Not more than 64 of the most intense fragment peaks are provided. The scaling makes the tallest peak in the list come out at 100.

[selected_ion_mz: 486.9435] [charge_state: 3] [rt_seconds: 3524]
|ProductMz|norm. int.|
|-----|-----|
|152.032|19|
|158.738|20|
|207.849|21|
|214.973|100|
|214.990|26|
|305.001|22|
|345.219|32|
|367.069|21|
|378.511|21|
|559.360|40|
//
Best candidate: KEDLAETLTILGR
Confidence: 60%
Precursor neutral mass: 1457.809 Da
Matched peaks: 345.219 is y3; 559.360 is y5

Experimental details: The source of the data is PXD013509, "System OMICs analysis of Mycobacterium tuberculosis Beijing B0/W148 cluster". The sample originates from Mycobacterium tuberculosis. Recorded for this sample: material: cells; medium: Middlebrook 7H9 with OADC; extract: whole-cell lysate, in-gel trypsin digest. Protein cleavage by trypsin. MS used: Q Exactive.